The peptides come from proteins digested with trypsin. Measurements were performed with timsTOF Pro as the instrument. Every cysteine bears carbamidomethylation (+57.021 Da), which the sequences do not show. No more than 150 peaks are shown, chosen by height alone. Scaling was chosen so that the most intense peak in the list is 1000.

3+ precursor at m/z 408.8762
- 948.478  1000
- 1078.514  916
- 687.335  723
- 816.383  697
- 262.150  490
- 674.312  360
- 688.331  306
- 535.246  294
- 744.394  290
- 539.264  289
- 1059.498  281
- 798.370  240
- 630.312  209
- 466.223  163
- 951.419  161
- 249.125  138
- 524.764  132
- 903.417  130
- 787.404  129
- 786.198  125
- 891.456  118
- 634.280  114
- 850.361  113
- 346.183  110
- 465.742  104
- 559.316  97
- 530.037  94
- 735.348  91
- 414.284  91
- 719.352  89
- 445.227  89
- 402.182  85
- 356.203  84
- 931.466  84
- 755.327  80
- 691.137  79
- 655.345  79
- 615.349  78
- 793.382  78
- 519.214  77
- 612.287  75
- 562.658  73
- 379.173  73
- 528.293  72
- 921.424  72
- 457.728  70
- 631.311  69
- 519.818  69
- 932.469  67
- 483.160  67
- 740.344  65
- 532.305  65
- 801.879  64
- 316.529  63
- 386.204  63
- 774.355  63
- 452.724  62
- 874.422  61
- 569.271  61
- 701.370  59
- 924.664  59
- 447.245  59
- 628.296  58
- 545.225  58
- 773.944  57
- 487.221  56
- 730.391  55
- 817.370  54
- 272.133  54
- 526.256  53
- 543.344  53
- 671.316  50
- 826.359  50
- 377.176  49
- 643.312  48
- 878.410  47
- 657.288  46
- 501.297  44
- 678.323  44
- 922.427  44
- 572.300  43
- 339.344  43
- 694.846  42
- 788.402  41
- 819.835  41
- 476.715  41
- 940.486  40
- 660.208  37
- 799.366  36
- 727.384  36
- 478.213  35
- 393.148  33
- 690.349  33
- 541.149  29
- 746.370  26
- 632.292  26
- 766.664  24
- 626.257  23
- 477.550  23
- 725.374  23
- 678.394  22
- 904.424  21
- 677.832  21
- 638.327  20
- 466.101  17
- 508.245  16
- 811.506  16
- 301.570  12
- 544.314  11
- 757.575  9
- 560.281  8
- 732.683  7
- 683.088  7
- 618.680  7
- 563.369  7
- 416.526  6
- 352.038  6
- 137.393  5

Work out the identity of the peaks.
948.48 y9, 262.15 y2, 674.31 y6-17, 535.25 y5, 539.26 y10^2, 1059.50 y10-18, 466.22 y9-17^2, 249.13 a2, 787.40 y7-17, 891.46 y8, 465.74 y9-18^2, 931.47 y9-17, 932.47 y9-17 isotope, 874.42 y8-17, 377.18 y3, 788.40 y7-17 isotope, 690.35 b6

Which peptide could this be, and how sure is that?
FEGSLRGTDSR
Posterior probability: 90%

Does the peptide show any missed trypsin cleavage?
1, located after R6.

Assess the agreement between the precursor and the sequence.
The calculated m/z equals 408.8704; accordingly, the error equals +14.1 ppm.

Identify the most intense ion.
The peak at m/z 948.478 comes from y9, that is, the last 9 residues (GSLRGTDSR), charge 1+.